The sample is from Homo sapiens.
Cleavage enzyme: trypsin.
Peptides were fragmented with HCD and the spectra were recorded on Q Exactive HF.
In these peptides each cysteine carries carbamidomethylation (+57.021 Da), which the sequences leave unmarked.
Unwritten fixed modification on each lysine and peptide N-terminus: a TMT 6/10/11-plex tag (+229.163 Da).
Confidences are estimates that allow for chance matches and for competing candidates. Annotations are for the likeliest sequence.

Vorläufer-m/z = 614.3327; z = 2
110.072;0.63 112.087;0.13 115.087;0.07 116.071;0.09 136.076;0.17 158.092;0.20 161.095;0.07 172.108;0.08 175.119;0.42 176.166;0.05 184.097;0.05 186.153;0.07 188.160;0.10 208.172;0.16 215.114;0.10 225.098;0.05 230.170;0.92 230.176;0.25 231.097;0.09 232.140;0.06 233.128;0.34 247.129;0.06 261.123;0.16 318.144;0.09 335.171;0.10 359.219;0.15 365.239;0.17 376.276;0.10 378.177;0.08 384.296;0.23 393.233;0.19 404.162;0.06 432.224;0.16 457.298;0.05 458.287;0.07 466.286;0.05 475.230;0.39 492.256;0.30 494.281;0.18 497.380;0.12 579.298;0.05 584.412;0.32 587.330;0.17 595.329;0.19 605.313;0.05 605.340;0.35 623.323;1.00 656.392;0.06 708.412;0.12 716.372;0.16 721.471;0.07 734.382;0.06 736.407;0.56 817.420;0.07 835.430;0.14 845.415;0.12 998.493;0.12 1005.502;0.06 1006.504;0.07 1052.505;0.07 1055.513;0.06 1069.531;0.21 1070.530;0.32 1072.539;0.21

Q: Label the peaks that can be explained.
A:
- y1, 175.119
- y2, 232.140
- y4, 492.256
- y5, 605.340
- y6, 734.382
- y7, 835.430
- b1, 393.233
- b2, 494.281
- b3, 623.323
- b4, 736.407
- y1-NH3, 158.092
- y2-NH3, 215.114
- y3-NH3, 378.177
- y4-NH3, 475.230
- y6-H2O, 716.372
- y7-H2O, 817.420
- b3-H2O, 605.313
- a1, 365.239
- a2, 466.286
- a3, 595.329
- a4, 708.412
- int(TE), 231.097
- int(PY-CO), 233.128
- int(PY), 261.123
- int(PYG), 318.144
- immonium R-NH3, 112.087
- immonium Y, 136.076
- tag ion, 230.170

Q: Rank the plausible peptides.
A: YTELPYGR 99%

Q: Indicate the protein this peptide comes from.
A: Cathepsin S (CTSS, P25774), residues 227 to 234.

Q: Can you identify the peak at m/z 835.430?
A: What appears at m/z 835.430 is y7, namely the last 7 residues (TELPYGR), charge 1+.